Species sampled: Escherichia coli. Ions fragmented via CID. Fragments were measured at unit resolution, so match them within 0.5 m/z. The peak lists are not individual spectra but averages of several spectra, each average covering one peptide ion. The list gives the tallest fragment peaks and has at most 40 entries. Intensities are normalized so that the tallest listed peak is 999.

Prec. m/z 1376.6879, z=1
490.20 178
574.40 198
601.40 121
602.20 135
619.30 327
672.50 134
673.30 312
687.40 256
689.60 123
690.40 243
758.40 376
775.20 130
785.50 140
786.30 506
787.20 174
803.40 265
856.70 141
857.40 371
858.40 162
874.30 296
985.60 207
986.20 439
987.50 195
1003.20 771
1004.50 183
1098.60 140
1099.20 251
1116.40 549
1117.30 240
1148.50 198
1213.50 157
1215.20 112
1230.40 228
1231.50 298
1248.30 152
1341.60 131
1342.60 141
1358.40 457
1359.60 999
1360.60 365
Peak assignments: 1359.60 -> p-17; 1003.20 -> b9; 1116.40 -> b10; 786.30 -> b7-17; 758.40 -> y7; 857.40 -> b8-17; 619.30 -> b5; 874.30 -> b8; 803.40 -> b7; 687.40 -> y6; 690.40 -> b6; 1117.30 -> b10 isotope; 1230.40 -> b11; 985.60 -> b9-18; 574.40 -> y5; 1148.50 -> y10; 490.20 -> b4; 787.20 -> b7-17 isotope; 858.40 -> b8-17 isotope; 785.50 -> b7-18; 1098.60 -> b10-18
Best candidate: PMFNEALAELNK [99%]
Molecular formula: C61H97N15O19S
From protein: Small ribosomal subunit protein uS2 (rpsB, P0A7V0)
Organism: Escherichia coli